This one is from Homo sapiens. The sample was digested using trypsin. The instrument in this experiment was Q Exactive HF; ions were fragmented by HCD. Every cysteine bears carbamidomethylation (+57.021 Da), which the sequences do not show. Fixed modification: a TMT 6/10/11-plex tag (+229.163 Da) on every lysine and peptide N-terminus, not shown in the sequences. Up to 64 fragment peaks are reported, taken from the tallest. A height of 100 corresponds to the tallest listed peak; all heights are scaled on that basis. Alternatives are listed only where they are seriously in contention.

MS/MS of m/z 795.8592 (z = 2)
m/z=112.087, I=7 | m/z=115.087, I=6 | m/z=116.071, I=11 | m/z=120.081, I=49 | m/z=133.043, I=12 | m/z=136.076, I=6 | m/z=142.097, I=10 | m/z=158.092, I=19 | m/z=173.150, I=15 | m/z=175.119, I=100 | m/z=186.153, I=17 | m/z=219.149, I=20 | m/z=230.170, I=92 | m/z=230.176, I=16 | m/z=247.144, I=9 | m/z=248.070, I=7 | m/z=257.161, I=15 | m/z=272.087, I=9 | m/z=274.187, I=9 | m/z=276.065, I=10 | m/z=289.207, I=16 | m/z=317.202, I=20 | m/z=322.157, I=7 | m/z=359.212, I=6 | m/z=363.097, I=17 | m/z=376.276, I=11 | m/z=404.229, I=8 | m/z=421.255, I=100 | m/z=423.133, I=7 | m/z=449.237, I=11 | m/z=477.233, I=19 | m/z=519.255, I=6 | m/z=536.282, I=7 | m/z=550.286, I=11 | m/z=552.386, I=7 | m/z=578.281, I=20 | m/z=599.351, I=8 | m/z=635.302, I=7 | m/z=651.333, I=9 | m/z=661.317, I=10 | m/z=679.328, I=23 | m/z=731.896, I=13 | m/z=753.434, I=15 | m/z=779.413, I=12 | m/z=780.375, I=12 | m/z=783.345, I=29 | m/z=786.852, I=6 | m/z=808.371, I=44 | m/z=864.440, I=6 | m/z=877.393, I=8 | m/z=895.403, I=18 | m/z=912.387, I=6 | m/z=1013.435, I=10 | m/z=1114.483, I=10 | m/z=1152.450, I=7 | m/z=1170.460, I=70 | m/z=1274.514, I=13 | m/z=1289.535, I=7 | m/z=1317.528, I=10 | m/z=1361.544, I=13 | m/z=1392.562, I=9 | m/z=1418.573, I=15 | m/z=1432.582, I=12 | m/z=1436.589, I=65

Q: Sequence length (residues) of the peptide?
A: The peptide has 11 residues.

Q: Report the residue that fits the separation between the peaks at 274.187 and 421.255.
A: Observed 147.068, residue mass 147.068, matched to phenylalanine (F).

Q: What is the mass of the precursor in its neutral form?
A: Evaluating 2 × (m/z − 1.00728) gives 1589.704 Da.

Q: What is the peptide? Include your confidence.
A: SCTTESCDFVR
Confidence: 0.99
Competing matches: none

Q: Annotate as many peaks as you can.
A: Imm-R-NH3 (112.087), Imm-F (120.081), Imm-C(cam) (133.043), y1-NH3 (158.092), y1 (175.119), int(FV-CO) (219.149), tag ion (230.170), int(FV) (247.144), int(SC) (248.070), y2-NH3 (257.161), y2 (274.187), int(CD) (276.065), a1 (289.207), b1 (317.202), int(SCD) (363.097), y3-NH3 (404.229), y3 (421.255), int(CDF) (423.133), a2 (449.237), b2 (477.233), y4-NH3 (519.255), y4 (536.282), a3 (550.286), b3 (578.281), a4 (651.333), b4-H2O (661.317), b4 (679.328), a5 (780.375), y6 (783.345), p-H2O^2 (786.852), b5 (808.371), b6-H2O (877.393), b6 (895.403), y7 (912.387), y8 (1013.435), y9 (1114.483), b8-H2O (1152.450), b8 (1170.460), y10 (1274.514), a9 (1289.535), b9 (1317.528)

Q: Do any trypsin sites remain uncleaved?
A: No site was missed.